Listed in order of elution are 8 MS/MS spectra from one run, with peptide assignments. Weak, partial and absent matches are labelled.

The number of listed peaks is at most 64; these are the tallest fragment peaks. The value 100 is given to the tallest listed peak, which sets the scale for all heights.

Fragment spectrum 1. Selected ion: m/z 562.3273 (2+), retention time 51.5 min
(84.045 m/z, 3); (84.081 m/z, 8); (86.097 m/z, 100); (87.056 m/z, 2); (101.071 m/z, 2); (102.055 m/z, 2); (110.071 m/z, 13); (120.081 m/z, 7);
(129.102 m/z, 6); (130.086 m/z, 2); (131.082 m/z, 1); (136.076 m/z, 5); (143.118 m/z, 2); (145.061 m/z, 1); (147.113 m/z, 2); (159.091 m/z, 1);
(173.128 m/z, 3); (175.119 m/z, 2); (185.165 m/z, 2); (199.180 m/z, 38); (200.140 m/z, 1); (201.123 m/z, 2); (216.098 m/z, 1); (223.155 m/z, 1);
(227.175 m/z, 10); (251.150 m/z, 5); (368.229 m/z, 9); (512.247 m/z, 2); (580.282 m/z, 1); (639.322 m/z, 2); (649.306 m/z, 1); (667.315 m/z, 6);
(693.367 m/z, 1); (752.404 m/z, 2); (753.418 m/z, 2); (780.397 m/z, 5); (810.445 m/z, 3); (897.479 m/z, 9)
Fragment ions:
  368.229 y3 +HLV
  753.418 y7
  810.445 y8 +G
  897.479 y9 +S
  227.175 b2 +LL
  199.180 a2
  145.061 internal SG
  173.128 internal LS-CO
  201.123 internal LS
  216.098 internal NT
  223.155 internal LH-CO
  251.150 internal LH
  86.097 immonium L/I
  87.056 immonium N
  110.071 immonium H
Call: LLSGGNTLHLV
Certainty: 0.60
Could also be: none

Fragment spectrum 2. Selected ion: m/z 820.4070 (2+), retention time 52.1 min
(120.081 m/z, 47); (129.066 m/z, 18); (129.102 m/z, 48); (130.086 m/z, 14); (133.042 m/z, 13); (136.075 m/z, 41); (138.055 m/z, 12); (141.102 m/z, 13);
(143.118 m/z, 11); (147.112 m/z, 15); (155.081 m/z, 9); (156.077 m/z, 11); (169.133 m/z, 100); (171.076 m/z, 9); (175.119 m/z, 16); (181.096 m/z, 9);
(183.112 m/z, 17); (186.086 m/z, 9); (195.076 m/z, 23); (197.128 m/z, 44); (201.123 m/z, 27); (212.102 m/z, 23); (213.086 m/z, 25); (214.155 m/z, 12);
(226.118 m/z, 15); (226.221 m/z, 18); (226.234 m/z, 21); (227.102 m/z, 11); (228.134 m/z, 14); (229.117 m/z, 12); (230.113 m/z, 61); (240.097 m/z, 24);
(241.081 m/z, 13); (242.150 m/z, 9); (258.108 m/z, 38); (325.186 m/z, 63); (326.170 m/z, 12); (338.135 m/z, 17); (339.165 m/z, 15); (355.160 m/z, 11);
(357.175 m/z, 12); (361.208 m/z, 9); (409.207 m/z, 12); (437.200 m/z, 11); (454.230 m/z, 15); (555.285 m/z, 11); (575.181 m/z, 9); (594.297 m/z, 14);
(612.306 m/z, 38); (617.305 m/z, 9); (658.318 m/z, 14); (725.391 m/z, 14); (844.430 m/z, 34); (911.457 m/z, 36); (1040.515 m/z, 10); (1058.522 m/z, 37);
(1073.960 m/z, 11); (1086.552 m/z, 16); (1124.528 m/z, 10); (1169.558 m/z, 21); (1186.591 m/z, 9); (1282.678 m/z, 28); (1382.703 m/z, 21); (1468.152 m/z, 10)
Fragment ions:
  361.208 y3 +TQI
  555.285 y5 +GH
  612.306 y6 +G
  725.391 y7 +I
  911.457 y9 +GE
  1058.522 y10 +F
  1186.591 y11 +Q
  1382.703 y13 +PV
  258.108 b2 +QE
  355.160 b3 +P
  454.230 b4 +V
  242.150 y2-H2O
  594.297 y6-H2O
  1040.515 y10-H2O
  1169.558 y11-NH3
  240.097 b2-H2O
  241.081 b2-NH3
  338.135 b3-NH3
  437.200 b4-NH3
  1124.528 b11-H2O
  230.113 a2
  228.134 internal IGG
  325.186 internal PVQ
  326.170 internal EPV
  357.175 internal GEIG
  658.318 internal PVQFGE
  120.081 immonium F
Call: QEPVQFGEIGGHTQI
Certainty: 0.99
Could also be: none

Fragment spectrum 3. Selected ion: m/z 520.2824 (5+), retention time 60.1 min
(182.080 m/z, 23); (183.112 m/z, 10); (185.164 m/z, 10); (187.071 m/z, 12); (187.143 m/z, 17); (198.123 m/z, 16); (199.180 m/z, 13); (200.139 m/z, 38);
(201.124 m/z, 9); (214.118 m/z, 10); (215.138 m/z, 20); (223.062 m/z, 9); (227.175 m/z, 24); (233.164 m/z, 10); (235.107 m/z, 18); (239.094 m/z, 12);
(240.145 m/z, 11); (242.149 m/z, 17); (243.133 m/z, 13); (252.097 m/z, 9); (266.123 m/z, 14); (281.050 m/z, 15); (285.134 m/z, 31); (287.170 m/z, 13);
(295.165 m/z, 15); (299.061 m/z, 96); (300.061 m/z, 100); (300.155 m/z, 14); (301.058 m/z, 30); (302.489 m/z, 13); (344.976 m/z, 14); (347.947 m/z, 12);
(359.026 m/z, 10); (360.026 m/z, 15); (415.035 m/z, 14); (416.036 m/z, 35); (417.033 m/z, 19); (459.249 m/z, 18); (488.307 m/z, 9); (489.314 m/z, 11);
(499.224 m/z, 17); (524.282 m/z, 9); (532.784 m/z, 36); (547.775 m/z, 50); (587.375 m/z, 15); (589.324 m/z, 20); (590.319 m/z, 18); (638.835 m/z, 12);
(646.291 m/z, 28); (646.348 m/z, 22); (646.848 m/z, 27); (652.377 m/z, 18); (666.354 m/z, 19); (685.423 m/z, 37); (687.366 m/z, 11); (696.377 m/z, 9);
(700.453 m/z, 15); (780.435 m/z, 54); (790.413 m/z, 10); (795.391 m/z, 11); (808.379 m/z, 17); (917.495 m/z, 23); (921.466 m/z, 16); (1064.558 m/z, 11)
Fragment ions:
  489.314 y4
  652.377 y5 +Y
  780.435 y6 +Q
  917.495 y7 +H
  459.249 y7++
  1064.558 y8 +F
  532.784 y8++
  589.324 y9++ +I
  646.348 y10++ +N
  287.170 b2 +(cam)-TK
  795.391 b6
  547.775 b9++ +LEG
  687.366 y11-NH3++
  300.155 internal LEG
  646.848 y10++ isotope
Call: (cam)-TKLEEHLEGIVNIFHQYSVRK
Certainty: 0.45
Could also be: TK(cam)LEEHLEGIVNIFHQYSVRK (confidence 0.20)
The fragments leave the site open.

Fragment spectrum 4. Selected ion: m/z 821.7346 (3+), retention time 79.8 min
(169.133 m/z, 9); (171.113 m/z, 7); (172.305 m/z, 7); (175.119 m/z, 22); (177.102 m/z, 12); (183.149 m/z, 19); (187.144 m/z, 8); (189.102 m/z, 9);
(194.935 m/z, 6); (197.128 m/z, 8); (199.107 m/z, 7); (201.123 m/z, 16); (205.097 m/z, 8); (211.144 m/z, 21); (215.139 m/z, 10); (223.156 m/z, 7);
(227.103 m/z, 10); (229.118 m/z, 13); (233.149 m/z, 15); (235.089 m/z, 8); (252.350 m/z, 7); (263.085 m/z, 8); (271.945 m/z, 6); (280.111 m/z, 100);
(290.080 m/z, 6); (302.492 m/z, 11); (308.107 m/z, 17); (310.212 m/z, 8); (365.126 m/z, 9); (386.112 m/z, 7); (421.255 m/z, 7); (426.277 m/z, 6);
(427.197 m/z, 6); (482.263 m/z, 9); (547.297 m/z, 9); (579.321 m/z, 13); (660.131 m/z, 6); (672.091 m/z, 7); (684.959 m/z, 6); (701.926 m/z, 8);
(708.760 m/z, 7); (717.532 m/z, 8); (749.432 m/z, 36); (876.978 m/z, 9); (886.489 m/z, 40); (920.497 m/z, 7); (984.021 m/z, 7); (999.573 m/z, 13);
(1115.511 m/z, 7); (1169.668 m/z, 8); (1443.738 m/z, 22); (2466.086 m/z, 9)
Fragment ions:
  175.119 y1 +R
  421.255 y3 +FV
  579.321 y5 +AS
  749.432 y7 +GI
  886.489 y8 +H
  999.573 y9 +I
  1169.668 y11 +GL
  1443.738 y13 +C(cam)N
  876.978 y16++ +PLV
  920.497 y17++ +S
  308.107 b2 +C(cam)F
  365.126 b3 +G
  984.021 y19-NH3++
  280.111 a2
  171.113 internal GL
  177.102 internal FG-CO
  183.149 internal PL-CO
  205.097 internal FG
  211.144 internal PL
  310.212 internal PLV
Call: C(cam)FGDSGSPLVC(cam)NGLIHGIASFVR
Certainty: 0.99
Could also be: none

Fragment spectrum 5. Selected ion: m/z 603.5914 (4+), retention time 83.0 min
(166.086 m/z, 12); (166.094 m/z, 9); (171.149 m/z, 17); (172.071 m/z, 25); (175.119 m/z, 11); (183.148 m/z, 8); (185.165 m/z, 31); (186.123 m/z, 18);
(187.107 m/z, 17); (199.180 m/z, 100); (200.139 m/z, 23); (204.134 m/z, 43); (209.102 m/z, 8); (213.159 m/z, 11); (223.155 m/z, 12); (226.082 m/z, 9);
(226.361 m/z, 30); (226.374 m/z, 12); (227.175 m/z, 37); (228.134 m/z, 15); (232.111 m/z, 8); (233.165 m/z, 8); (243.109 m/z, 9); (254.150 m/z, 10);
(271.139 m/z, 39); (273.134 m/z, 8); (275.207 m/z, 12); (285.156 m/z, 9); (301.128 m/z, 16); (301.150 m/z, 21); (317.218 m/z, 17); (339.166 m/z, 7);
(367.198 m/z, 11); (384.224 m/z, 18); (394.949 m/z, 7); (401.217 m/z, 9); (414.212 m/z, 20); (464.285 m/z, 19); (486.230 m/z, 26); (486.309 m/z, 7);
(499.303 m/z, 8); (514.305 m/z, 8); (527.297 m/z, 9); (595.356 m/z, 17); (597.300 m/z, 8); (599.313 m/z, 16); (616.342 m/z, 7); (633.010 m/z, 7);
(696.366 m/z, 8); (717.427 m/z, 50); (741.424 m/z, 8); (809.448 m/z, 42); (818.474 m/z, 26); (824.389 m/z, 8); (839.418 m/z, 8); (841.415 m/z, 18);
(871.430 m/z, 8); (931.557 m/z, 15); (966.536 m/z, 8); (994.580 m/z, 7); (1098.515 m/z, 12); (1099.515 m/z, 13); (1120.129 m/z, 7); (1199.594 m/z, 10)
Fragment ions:
  204.134 y2 +GK
  317.218 y3 +I
  464.285 y4 +F
  717.427 y7 +PGV
  818.474 y8 +T
  931.557 y9 +L
  616.342 y11++ +YH
  301.150 b2 +(cam)-DK
  486.230 b4 +NA
  599.313 b5 +L
  841.415 b7 +QN
  186.123 y2-H2O
  187.107 y2-NH3
  824.389 b7-NH3
  254.150 internal PGV
  401.217 internal PGVF
  414.212 internal LYH
  514.305 internal PGVFI
  527.297 internal ILYH
Call: (cam)-DKNALQNIILYHLTPGVFIGK
Certainty: 0.70
Could also be: none

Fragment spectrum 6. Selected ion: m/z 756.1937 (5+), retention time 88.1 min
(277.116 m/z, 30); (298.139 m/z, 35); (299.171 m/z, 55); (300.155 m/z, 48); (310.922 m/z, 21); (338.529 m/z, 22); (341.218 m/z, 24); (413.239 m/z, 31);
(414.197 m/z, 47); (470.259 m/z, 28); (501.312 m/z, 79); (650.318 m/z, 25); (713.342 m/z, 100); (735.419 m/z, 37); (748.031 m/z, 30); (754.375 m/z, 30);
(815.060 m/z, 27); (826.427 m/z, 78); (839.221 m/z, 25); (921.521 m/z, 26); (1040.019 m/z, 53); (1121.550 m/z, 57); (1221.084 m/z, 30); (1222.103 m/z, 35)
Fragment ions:
  501.312 y4
  1040.019 y17++
  1121.550 y18++ +Y
  748.031 y18+++
  300.155 b2 +(cam)-LE
  413.239 b3 +I
  470.259 b4 +G
  713.342 b6 +QD
  826.427 b7 +L
  277.116 internal EF
  299.171 internal IGQ
  341.218 internal IQV
  414.197 internal IGQD
Call: (cam)-LEIGQDLIQVAVAQYADTVRPEFYFNTHPTKR
Certainty: 0.40
Could also be: none

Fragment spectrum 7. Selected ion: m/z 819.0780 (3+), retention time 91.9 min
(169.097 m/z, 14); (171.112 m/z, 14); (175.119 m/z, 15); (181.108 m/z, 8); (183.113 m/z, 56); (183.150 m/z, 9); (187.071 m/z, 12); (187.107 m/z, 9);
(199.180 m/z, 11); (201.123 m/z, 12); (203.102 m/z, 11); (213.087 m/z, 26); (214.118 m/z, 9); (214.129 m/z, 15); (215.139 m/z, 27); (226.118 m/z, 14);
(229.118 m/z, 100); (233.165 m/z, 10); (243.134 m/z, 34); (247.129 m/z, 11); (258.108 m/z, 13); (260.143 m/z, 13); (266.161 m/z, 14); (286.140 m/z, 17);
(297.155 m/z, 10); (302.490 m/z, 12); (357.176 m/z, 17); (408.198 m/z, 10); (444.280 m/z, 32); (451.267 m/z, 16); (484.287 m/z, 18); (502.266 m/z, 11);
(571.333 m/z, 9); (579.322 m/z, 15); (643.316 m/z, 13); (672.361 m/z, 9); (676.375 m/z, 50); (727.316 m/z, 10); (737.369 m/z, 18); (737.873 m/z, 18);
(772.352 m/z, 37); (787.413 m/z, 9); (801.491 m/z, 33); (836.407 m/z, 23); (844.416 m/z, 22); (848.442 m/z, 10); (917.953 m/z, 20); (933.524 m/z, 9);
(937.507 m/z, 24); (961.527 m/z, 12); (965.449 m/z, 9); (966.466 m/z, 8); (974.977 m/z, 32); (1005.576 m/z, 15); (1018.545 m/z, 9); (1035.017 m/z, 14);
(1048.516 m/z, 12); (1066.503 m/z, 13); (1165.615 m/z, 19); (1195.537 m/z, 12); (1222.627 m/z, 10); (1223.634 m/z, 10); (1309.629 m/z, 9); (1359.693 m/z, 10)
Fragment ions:
  247.129 y2 +EV
  214.129 b2 +GR
  571.333 b5 +FPL
  848.442 b7 +YN
  961.527 b8 +L
  1018.545 b9 +G
  1165.615 b10 +F
  1222.627 b11 +G
  1359.693 b12 +H
  737.369 b13++ +N
  844.416 b15++ +VD
  917.953 b16++ +F
  974.977 b17++ +N
  1048.516 b18++ +F
  229.118 y2-H2O
  965.449 y8-NH3
  966.466 b17-NH3++
  933.524 a8
  408.198 internal GHNV
  737.873 b13++ isotope
  1223.634 b11 isotope
Call: GRFPLYNLGFGHNVDFNFLEV
Certainty: 0.99
Could also be: none

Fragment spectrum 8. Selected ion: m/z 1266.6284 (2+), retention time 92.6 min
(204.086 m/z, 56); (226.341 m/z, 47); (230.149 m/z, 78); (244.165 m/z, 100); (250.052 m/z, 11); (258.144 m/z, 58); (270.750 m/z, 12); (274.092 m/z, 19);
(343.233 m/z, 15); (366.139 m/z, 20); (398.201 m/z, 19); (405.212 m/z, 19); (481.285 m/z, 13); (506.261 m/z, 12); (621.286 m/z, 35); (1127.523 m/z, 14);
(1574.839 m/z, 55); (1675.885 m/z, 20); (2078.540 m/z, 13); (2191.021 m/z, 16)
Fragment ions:
  244.165 y2 +PK
  343.233 y3 +V
  258.144 b2 +(cam)-SL
  405.212 b3 +F
  506.261 b4 +T
  621.286 b5 +D
  230.149 a2
Call: (cam)-SLFTDLEAENDVLHC(cam)VAFAVPK
Certainty: 0.35
Could also be: none

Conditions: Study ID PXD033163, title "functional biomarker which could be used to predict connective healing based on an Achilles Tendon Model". Species: Homo sapiens. Pulverized tendon solubilized in urea/NaCl/ProteaseMAX with bead disruption, reduced, alkylated, trypsin digested overnight, C18 cleanup; C18 EASY-spray nanoLC on Ultimate 3000 with Q Exactive HF, data-dependent HCD; label-free quantification. Conditions of this sample: material: Achilles tendon biopsy; clinical group: acute Achilles tendon rupture; method: C18 nanoLC, Q Exactive HF, data-dependent HCD. Digested with trypsin. Fragmentation method: HCD.